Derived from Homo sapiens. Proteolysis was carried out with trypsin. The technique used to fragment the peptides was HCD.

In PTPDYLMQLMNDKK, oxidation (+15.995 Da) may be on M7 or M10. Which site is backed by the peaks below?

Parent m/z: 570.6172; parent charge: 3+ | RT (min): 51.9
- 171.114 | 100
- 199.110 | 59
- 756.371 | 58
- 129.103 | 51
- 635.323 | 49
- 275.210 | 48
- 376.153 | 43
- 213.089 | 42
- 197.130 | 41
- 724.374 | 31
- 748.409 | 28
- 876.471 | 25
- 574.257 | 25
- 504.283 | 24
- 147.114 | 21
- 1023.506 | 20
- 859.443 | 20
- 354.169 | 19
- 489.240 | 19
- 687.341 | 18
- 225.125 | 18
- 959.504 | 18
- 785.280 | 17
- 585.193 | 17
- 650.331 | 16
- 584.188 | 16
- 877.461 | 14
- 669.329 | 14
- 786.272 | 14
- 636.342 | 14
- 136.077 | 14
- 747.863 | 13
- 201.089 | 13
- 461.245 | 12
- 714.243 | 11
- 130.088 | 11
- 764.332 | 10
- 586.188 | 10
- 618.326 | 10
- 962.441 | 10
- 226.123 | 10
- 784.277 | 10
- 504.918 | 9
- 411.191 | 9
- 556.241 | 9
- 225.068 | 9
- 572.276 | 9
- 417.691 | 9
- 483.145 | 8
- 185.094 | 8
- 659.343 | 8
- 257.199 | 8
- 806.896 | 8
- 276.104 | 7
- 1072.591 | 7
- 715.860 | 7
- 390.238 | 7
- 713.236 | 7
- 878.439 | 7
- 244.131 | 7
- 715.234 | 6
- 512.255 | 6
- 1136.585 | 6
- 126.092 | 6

The residue carrying it is M7: PTPDYLM[Oxidation]QLMNDKK. The ion evidence from y5 at 635.323, y6 at 748.409 and y7 at 876.471 matches a modified M7 and not a modification on M10.

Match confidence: almost certain, 99%
Identified fragments: 147.114 (y1), 275.210 (y2), 390.238 (y3), 504.283 (y4), 635.323 (y5), 748.409 (y6), 876.471 (y7), 1023.506 (y8), 512.255 (y8^2), 1136.585 (y9), 650.331 (y10^2), 756.371 (y12^2), 806.896 (y13^2), 199.110 (b2), 411.191 (b4), 574.257 (b5), 687.341 (b6), 962.441 (b8), 129.103 (y1-H2O), 130.088 (y1-NH3), 257.199 (y2-H2O), 244.131 (y4-NH3^2), 859.443 (y7-NH3), 959.504 (y8-CH4SO), 1072.591 (y9-CH4SO), 724.374 (y12-CH4SO^2), 747.863 (y12-NH3^2), 556.241 (b5-H2O), 669.329 (b6-H2O), 171.114 (a2), 659.343 (a6), 185.094 (int PD-CO), 213.089 (int PD), 276.104 (int M[Oxidation]Q), 376.153 (int PDY), 489.240 (int PDYL), 764.332 (int PDYLM[Oxidation]Q), 136.077 (immonium Y)